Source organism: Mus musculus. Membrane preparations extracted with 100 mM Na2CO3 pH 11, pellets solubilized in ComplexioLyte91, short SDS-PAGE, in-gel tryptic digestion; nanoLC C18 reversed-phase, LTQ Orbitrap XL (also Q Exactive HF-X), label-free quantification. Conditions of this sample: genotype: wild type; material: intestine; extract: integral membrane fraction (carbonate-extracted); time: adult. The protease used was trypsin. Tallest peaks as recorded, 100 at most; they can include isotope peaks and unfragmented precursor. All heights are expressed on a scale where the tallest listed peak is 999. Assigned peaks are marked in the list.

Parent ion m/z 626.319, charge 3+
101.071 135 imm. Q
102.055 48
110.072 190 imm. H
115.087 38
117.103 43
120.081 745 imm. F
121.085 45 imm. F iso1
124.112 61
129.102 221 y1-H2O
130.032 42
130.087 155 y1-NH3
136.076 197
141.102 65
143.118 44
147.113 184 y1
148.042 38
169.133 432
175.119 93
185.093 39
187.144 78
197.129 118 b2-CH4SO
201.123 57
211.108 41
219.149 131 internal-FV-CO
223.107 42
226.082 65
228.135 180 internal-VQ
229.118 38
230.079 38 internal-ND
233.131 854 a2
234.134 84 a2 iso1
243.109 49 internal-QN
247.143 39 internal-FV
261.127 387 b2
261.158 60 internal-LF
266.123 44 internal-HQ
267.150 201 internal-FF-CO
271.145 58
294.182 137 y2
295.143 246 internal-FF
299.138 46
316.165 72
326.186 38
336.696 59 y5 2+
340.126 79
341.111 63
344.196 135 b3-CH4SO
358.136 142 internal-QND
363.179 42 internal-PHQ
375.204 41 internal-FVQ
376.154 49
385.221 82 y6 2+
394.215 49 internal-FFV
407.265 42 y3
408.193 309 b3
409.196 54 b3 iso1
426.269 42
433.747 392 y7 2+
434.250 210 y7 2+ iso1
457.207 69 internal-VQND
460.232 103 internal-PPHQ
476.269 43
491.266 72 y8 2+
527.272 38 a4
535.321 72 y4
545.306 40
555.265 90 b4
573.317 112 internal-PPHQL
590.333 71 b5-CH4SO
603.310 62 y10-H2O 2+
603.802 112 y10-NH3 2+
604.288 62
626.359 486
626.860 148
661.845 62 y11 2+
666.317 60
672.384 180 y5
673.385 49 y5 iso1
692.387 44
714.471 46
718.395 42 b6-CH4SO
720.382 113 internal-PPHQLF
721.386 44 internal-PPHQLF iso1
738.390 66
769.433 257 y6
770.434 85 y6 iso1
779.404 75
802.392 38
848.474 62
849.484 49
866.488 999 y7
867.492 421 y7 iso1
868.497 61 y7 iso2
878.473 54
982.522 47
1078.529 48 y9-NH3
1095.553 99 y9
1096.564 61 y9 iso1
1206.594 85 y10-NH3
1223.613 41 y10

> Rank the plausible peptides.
{"M(ox)LFFVQNDPPHQLFK": "99%"}

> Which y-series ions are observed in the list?
y1, y2, y3, y4, y5, y6, y7, y8, y9, y10 and y11.

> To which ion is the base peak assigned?
That's y7 at m/z 866.488, in other words the last 7 residues (PPHQLFK), charge 1+.

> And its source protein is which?
Dyslexia-associated protein KIAA0319-like protein (Kiaa0319l, Q8K135), residues 840 to 854 (not unique: other genes encoding it, 1).